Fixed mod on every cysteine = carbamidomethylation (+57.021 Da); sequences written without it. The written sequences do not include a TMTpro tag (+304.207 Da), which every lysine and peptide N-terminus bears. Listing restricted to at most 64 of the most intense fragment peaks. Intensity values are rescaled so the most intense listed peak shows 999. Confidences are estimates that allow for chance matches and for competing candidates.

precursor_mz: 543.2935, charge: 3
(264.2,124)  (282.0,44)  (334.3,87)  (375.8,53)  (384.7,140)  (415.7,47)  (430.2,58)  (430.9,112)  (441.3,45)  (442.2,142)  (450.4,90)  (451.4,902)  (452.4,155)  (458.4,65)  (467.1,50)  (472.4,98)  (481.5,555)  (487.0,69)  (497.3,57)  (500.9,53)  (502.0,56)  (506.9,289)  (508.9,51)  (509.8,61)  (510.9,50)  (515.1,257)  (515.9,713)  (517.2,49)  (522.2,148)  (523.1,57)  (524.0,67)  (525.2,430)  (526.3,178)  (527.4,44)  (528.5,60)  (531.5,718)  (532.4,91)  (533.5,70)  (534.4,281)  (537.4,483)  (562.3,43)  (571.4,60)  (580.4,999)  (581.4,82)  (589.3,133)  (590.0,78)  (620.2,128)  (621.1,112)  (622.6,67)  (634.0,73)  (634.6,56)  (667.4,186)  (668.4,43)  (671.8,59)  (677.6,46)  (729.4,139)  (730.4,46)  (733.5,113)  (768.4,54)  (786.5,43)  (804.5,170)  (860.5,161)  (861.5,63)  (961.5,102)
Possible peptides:
1. YGGFMTSEK, high, 99%
PTMs: only the fixed ones | Calculated monoisotopic mass: 1626.8573 Da | Intensity explained: 58% | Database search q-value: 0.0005 | Source protein: Pro-opiomelanocortin (Pomc, P01194) | Protein positions: 205-213 | Neutral mass: 1626.859 Da | Residues whose order the peaks leave open: Y1-G3
Assignments:
(264.2,124)[?]  (282.0,44)[?]  (334.3,87)[y3++]  (375.8,53)[?]  (384.7,140)[y4++]  (415.7,47)[?]  (430.2,58)[?]  (430.9,112)[b5++]  (441.3,45)[?]  (442.2,142)[?]  (450.4,90)[y5++]  (451.4,902)[y1+]  (452.4,155)[y1+ isotope]  (458.4,65)[?]  (467.1,50)[?]  (472.4,98)[b6-H2O++]  (481.5,555)[b6++]  (487.0,69)[?]  (497.3,57)[a2+]  (500.9,53)[?]  (502.0,56)[?]  (506.9,289)[?]  (508.9,51)[?]  (509.8,61)[?]  (510.9,50)[?]  (515.1,257)[?]  (515.9,713)[b7-H2O++]  (517.2,49)[?]  (522.2,148)[?]  (523.1,57)[?]  (524.0,67)[y6++]  (525.2,430)[b2+ or b7++]  (526.3,178)[?]  (527.4,44)[?]  (528.5,60)[?]  (531.5,718)[?]  (532.4,91)[?]  (533.5,70)[?]  (534.4,281)[?]  (537.4,483)[parent-H2O+++]  (562.3,43)[?]  (571.4,60)[?]  (580.4,999)[y2+]  (581.4,82)[y2+ isotope]  (589.3,133)[b8++]  (590.0,78)[?]  (620.2,128)[?]  (621.1,112)[?]  (622.6,67)[?]  (634.0,73)[?]  (634.6,56)[?]  (667.4,186)[y3+]  (668.4,43)[y3+ isotope]  (671.8,59)[?]  (677.6,46)[?]  (729.4,139)[b4+]  (730.4,46)[b4+ isotope]  (733.5,113)[?]  (768.4,54)[y4+]  (786.5,43)[?]  (804.5,170)[?]  (860.5,161)[b5+]  (861.5,63)[b5+ isotope]  (961.5,102)[b6+]

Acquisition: The sample comes from Rattus norvegicus. Enzyme used for proteolysis: trypsin. Acquired on Orbitrap Fusion Lumos with CID. Fragments were measured at unit resolution, so match them within 0.5 m/z.